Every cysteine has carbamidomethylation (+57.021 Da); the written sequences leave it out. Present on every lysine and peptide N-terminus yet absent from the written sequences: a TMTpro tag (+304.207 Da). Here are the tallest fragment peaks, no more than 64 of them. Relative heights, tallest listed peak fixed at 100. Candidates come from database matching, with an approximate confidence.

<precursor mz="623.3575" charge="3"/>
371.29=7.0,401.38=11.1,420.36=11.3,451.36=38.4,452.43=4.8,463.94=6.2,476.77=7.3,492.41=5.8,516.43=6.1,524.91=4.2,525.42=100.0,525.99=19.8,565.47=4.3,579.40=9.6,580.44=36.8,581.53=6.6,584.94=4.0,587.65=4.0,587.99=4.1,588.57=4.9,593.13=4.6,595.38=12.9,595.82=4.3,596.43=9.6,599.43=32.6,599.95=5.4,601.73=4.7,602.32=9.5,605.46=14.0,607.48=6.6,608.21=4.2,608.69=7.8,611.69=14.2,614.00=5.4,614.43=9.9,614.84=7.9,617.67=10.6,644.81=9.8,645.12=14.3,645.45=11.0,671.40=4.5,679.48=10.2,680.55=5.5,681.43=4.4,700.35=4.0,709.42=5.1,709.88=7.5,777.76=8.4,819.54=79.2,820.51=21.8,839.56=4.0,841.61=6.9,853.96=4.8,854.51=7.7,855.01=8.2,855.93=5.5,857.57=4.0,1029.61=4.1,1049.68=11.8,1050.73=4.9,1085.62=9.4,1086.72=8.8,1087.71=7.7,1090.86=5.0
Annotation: y1 451.36, y2 580.44, y3 679.48, y4 839.56, y4++ 420.36, y6 1049.68, y6++ 525.42, b4 819.54, b6 1029.61, b7++ 595.38, b8++ 645.12, b9++ 709.42, b2-NH3 602.32, prec-H2O+++ 617.67, y1 isotope 452.43, y2 isotope 581.53, y3 isotope 680.55, b4 isotope 820.51, y6 isotope 1050.73
Likeliest peptide: WQSIPLCVEK
Estimated probability: 0.99
Mods: only the fixed ones; Chemical formula: C73[13C]14H140N16[15N]4O22S; Mass error: -0.9 ppm; Explained intensity: 53%; Cleavages seen: 5 of 9; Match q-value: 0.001; Organism: Homo sapiens; Precursor neutral mass: 1867.051 Da

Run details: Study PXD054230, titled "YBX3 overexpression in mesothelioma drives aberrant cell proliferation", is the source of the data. Source organism: Homo sapiens. Recorded for this sample: material: cultured cells; extract: OOPS interface (RNA-bound proteins); mixed conditions: mesothelioma patient-derived cell lines 7T, 8T, 13T and healthy primary control cells. Digestion was done with trypsin. The mass spectrometer used was Orbitrap Fusion Lumos, with CID as the fragmentation method. The fragment scans are low resolution (about ±0.5 m/z).